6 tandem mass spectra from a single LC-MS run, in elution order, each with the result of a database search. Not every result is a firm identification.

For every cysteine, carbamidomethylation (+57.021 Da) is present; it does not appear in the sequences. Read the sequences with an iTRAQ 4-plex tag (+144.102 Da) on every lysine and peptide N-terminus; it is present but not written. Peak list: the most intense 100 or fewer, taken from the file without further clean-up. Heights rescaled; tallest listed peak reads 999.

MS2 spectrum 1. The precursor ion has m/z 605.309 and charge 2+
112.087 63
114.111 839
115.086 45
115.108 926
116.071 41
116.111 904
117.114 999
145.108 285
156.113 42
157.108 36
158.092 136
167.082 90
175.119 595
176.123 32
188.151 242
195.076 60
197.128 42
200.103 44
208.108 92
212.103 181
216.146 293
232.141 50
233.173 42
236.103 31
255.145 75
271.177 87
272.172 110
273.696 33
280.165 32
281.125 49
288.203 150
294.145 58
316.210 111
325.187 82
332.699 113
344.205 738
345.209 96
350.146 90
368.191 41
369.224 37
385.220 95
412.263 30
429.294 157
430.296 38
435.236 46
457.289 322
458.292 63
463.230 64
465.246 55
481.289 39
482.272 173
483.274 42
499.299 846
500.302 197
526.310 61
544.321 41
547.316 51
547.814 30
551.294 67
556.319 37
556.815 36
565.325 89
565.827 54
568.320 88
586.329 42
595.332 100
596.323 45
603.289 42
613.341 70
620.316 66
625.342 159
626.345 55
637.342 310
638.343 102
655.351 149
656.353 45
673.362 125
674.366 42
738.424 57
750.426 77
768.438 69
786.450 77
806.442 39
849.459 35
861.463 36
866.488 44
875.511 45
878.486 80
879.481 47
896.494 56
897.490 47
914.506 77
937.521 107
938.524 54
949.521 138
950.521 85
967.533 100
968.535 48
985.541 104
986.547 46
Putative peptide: AQISS[Phospho]PNLR
Match probability: 95%
Mods: phosphorylation on S5
Elemental formula: C45[13C]3H85N15[15N]O18P
Organism: Homo sapiens
Assignments: 175.119 [y1 +R], 288.203 [y2 +L], 499.299 [y4 +PN], 216.146 [b1 +A], 344.205 [b2 +Q], 457.289 [b3 +I], 544.321 [b4 +S], 157.108 [y1-18], 158.092 [y1-17], 271.177 [y2-17], 385.220 [y3-17], 481.289 [y4-18], 482.272 [y4-17], 568.320 [y5-98], 655.351 [y6-98], 768.438 [y7-98], 896.494 [y8-98], 526.310 [b4-18], 613.341 [b5-98], 937.521 [b8-98], 188.151 [a1], 316.210 [a2], 429.294 [a3], 556.319 [parent-98(2+)], 212.103 [internal-PN], 325.187 [internal-PNL], 112.087 [imm(R-17)], 145.108 [intact tag], 114.111 [reporter], 115.108 [reporter], 116.111 [reporter], 117.114 [reporter], 176.123 [y1 iso1], 345.209 [b2 iso1], 430.296 [a3 iso1], 458.292 [b3 iso1], 483.274 [y4-17 iso1], 500.302 [y4 iso1], 556.815 [parent-98(2+) iso1], 656.353 [y6-98 iso1], 897.490 [y8-98 iso1], 938.524 [b8-98 iso1]

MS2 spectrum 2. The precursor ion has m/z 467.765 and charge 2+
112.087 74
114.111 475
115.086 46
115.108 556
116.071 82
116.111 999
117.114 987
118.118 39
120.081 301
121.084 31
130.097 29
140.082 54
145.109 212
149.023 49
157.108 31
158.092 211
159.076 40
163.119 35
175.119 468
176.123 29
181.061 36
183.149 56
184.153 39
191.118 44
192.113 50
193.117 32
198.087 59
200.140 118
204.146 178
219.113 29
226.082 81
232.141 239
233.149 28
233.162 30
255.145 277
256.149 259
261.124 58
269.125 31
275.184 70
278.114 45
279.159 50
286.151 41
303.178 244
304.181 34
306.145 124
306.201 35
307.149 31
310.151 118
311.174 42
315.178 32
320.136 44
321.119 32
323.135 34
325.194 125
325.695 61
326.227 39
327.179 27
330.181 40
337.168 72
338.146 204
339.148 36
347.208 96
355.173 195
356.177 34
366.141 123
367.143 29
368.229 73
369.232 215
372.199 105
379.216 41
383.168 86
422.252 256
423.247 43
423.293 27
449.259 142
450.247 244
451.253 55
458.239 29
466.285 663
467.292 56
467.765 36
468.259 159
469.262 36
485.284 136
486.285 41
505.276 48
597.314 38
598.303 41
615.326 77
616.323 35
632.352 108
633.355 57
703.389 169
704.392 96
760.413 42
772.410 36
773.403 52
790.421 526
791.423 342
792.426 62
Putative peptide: unidentified

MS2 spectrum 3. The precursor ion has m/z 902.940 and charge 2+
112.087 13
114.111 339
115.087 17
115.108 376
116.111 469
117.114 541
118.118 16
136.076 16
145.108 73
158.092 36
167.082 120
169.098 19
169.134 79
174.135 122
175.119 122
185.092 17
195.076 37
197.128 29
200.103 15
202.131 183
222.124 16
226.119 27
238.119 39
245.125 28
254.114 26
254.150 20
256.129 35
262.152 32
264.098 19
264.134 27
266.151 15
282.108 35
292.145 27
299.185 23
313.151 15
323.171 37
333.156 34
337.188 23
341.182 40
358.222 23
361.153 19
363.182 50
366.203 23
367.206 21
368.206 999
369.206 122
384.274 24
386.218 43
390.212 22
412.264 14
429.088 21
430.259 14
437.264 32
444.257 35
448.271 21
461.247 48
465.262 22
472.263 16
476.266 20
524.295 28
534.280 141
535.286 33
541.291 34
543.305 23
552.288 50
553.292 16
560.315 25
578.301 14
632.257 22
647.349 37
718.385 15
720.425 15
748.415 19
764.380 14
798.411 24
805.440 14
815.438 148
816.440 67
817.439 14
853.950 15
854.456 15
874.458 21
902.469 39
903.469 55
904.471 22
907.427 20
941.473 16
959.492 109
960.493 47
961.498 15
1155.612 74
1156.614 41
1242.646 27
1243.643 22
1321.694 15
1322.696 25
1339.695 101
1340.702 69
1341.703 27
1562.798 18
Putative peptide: GPS[Phospho]PSPVGSPASVAQSR
Match probability: 98%
Mods: phosphorylation on S3
Elemental formula: C70[13C]3H122N22[15N]O28P
Organism: Homo sapiens
Assignments: 175.119 [y1 +R], 262.152 [y2 +S], 390.212 [y3 +Q], 461.247 [y4 +A], 560.315 [y5 +V], 647.349 [y6 +S], 718.385 [y7 +A], 815.438 [y8 +P], 959.492 [y10 +GS], 1155.612 [y12 +PV], 1242.646 [y13 +S], 1339.695 [y14 +P], 202.131 [b1 +G], 299.185 [b2 +P], 158.092 [y1-17], 245.125 [y2-17], 798.411 [y8-17], 941.473 [y10-18], 1321.694 [y14-18], 368.206 [b3-98], 465.262 [b4-98], 552.288 [b5-98], 632.257 [b5-18], 748.415 [b7-98], 805.440 [b8-98], 174.135 [a1], 853.950 [parent-98(2+)], 167.082 [internal-PS-18], 169.098 [internal-PA], 169.134 [internal-PV-28], 185.092 [internal-PS], 197.128 [internal-PV], 200.103 [internal-AQ], 238.119 [internal-SPA-18], 254.150 [internal-PVG], 256.129 [internal-SPA], 313.151 [internal-GSPA], 341.182 [internal-SPVG], 112.087 [imm(R-17)], 145.108 [intact tag], 114.111 [reporter], 115.108 [reporter], 116.111 [reporter], 117.114 [reporter], 118.118 [reporter iso1], 369.206 [b3-98 iso1], 553.292 [b5-98 iso1], 816.440 [y8 iso1], 817.439 [y8 iso2], 854.456 [parent-98(2+) iso1], 960.493 [y10 iso1], 961.498 [y10 iso2], 1156.614 [y12 iso1], 1243.643 [y13 iso1], 1340.702 [y14 iso1], 1341.703 [y14 iso2]

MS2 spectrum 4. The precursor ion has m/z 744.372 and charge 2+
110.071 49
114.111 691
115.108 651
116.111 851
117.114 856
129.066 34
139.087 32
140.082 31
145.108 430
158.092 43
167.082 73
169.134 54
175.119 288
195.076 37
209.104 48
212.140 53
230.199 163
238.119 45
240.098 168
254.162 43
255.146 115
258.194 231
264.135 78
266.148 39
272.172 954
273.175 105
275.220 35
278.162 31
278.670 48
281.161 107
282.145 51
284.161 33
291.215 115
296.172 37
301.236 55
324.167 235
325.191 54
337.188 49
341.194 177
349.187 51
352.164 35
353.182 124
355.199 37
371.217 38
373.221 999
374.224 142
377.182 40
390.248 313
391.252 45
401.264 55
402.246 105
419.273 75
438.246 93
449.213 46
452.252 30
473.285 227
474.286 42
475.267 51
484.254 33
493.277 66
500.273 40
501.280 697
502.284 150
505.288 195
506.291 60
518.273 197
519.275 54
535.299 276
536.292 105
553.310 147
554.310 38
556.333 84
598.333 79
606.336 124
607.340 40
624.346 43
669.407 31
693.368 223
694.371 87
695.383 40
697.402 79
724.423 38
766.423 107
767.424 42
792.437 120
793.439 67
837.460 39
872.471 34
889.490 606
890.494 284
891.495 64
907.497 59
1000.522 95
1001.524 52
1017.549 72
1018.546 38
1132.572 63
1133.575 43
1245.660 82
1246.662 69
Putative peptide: LDQPVSAPPS[Phospho]PR
Match probability: 85%
Also possible: LDQPVS[Phospho]APPSPR (prob. 15%)
Mods: phosphorylation on S10
Elemental formula: C59[13C]3H103N17[15N]O22P
Organism: Homo sapiens
Assignments, assuming the first: 175.119 [y1 +R], 272.172 [y2 +P], 258.194 [b1 +L], 373.221 [b2 +D], 501.280 [b3 +Q], 598.333 [b4 +P], 697.402 [b5 +V], 158.092 [y1-17], 254.162 [y2-18], 255.146 [y2-17], 341.194 [y3-98], 438.246 [y4-98], 535.299 [y5-98], 606.336 [y6-98], 693.368 [y7-98], 792.437 [y8-98], 889.490 [y9-98], 1017.549 [y10-98], 1132.572 [y11-98], 484.254 [b3-17], 766.423 [b6-18], 837.460 [b7-18], 230.199 [a1], 473.285 [a3], 669.407 [a5], 695.383 [parent-98(2+)], 266.148 [internal-APP], 284.161 [internal-PVS], 325.191 [internal-QPV], 353.182 [internal-SAPP], 355.199 [internal-PVSA], 452.252 [internal-PVSAP], 145.108 [intact tag], 114.111 [reporter], 115.108 [reporter], 116.111 [reporter], 117.114 [reporter], 273.175 [y2 iso1], 374.224 [b2 iso1], 474.286 [a3 iso1], 502.284 [b3 iso1], 607.340 [y6-98 iso1], 694.371 [y7-98 iso1], 767.424 [b6-18 iso1], 793.439 [y8-98 iso1], 890.494 [y9-98 iso1], 891.495 [y9-98 iso2], 1018.546 [y10-98 iso1], 1133.575 [y11-98 iso1]

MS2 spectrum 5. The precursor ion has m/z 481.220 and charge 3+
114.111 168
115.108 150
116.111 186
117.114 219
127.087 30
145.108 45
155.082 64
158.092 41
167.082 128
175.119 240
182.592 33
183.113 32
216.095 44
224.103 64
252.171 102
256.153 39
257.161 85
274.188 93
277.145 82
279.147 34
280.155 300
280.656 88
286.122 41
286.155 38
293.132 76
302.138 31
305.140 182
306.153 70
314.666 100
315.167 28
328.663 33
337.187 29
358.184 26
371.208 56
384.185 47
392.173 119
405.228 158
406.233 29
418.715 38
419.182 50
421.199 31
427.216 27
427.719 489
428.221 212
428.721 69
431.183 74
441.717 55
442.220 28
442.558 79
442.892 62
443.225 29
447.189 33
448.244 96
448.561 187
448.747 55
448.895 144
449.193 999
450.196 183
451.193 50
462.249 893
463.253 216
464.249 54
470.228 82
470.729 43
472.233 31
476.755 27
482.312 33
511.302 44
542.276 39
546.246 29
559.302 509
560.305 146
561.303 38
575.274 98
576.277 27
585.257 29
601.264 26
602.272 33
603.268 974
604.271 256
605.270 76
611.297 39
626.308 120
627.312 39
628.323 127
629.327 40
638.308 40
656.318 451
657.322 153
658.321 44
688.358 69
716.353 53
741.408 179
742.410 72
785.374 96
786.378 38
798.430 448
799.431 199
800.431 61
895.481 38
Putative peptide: CSGPGLS[Phospho]PGMVR
Match probability: 99%
Mods: phosphorylation on S7
Elemental formula: C53[13C]3H97N17[15N]O20PS2
Organism: Homo sapiens
Assignments: 175.119 [y1 +R], 274.188 [y2 +V], 405.228 [y3 +M], 462.249 [y4 +G], 559.302 [y5 +P], 280.155 [y5(2+)], 305.140 [b1 +C], 392.173 [b2 +S], 449.193 [b3 +G], 546.246 [b4 +P], 603.268 [b5 +G], 716.353 [b6 +L], 158.092 [y1-17], 257.161 [y2-17], 542.276 [y5-17], 628.323 [y6-98], 314.666 [y6-98(2+)], 741.408 [y7-98], 371.208 [y7-98(2+)], 798.430 [y8-98], 895.481 [y9-98], 448.244 [y9-98(2+)], 476.755 [y10-98(2+)], 431.183 [b3-18], 585.257 [b5-18], 785.374 [b7-98], 277.145 [a1], 421.199 [a3], 575.274 [a5], 688.358 [a6], 448.561 [parent-98(3+)], 127.087 [internal-GP-28], 155.082 [internal-GP], 286.122 [internal-PGM], 145.108 [intact tag], 114.111 [reporter], 115.108 [reporter], 116.111 [reporter], 117.114 [reporter], 280.656 [y5(2+) iso1], 315.167 [y6-98(2+) iso1], 406.233 [y3 iso1], 448.747 [y9-98(2+) iso1], 448.895 [parent-98(3+) iso1], 450.196 [b3 iso1], 451.193 [b3 iso2], 463.253 [y4 iso1], 464.249 [y4 iso2], 560.305 [y5 iso1], 561.303 [y5 iso2], 576.277 [a5 iso1], 604.271 [b5 iso1], 605.270 [b5 iso2], 629.327 [y6-98 iso1], 742.410 [y7-98 iso1], 786.378 [b7-98 iso1], 799.431 [y8-98 iso1], 800.431 [y8-98 iso2]

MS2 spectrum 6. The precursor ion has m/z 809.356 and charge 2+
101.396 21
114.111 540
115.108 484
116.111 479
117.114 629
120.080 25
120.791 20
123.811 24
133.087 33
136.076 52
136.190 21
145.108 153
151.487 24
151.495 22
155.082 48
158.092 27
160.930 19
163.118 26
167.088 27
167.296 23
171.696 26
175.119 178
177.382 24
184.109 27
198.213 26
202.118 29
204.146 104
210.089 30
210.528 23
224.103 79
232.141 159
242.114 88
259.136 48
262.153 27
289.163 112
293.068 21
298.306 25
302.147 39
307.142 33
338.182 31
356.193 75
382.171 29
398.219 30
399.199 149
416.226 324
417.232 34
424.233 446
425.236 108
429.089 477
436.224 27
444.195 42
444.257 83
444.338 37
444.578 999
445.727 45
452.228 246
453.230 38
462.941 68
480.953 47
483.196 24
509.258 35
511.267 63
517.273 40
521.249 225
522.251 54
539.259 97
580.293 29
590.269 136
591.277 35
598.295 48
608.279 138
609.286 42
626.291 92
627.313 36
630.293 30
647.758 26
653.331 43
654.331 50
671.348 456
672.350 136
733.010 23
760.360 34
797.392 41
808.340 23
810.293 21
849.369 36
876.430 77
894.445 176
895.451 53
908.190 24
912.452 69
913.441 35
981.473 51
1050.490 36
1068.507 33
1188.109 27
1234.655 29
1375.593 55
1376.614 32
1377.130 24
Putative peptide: SGYSSPGS[Phospho]PGTPGSR
Match probability: 80%
Also possible: SGYSS[Phospho]PGSPGTPGSR (prob. 20%)
Organism: Homo sapiens
Assignments, assuming the first: 175.119 [y1 +R], 262.153 [y2 +S], 416.226 [y4 +PG], 517.273 [y5 +T], 671.348 [y7 +PG], 232.141 [b1 +S], 289.163 [b2 +G], 452.228 [b3 +Y], 539.259 [b4 +S], 626.291 [b5 +S], 158.092 [y1-17], 302.147 [y3-17], 398.219 [y4-18], 399.199 [y4-17], 653.331 [y7-18], 797.392 [y9-98], 894.445 [y10-98], 981.473 [y11-98], 1068.507 [y12-98], 521.249 [b4-18], 608.279 [b5-18], 204.146 [a1], 424.233 [a3], 511.267 [a4], 598.295 [a5], 760.360 [parent-98(2+)], 155.082 [internal-PG], 224.103 [internal-SPG-18], 242.114 [internal-SPG], 136.076 [imm(Y)], 145.108 [intact tag], 114.111 [reporter], 115.108 [reporter], 116.111 [reporter], 117.114 [reporter], 417.232 [y4 iso1], 425.236 [a3 iso1], 453.230 [b3 iso1], 522.251 [b4-18 iso1], 609.286 [b5-18 iso1], 672.350 [y7 iso1], 895.451 [y10-98 iso1]

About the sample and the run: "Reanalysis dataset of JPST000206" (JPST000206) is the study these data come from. Taxon: Homo sapiens. Sample details: strain: HCT116; material: cells; extract: IMAC phosphopeptide enrichment; itraq mix: metastatic clone (116, 117) and non-metastatic parent clone (114, 115). Peptides were generated by digestion with trypsin. The measurements were made on LTQ Orbitrap Velos.